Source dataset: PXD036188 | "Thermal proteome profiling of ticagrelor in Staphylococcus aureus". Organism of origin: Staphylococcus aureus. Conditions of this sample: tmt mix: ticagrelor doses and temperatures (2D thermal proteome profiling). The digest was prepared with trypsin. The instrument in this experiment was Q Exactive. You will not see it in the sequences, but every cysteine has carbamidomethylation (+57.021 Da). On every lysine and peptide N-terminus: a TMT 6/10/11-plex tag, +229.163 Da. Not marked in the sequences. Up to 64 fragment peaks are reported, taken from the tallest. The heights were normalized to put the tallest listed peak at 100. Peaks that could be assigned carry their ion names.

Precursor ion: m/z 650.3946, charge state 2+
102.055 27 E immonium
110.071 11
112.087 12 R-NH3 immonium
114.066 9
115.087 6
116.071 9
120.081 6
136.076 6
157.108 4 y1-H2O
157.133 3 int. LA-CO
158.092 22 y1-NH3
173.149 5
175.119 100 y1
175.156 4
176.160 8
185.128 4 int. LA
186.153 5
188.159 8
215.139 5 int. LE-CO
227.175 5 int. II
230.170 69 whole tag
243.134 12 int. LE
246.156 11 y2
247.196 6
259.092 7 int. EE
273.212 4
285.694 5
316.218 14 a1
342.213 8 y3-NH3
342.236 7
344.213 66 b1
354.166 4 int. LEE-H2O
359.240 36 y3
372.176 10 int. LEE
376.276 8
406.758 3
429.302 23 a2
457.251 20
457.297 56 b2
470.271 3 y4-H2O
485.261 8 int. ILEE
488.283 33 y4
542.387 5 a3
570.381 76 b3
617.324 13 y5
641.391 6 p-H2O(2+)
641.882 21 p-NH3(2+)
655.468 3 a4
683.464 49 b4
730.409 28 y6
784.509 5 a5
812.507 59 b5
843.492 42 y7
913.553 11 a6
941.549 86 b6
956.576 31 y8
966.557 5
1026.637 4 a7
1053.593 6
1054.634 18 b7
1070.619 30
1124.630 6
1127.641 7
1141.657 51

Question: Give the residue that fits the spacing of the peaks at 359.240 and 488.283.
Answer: That is a gap of 129.043, so it matches glutamate (E) (residue mass 129.043).

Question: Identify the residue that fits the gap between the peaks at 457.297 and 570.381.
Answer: The distance between the peaks is 113.084, which fits the residue mass of leucine or isoleucine (L/I), 113.084.

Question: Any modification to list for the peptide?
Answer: No reportable modification.

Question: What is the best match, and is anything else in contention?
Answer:
1. NIILEELAR, very high, 99%

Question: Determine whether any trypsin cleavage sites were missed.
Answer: None were missed.

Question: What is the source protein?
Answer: Cell-wall-anchored protein SasF (sasF, A0AAW4Y618), residues 318 to 326 (other genes whose proteins hold it: 15).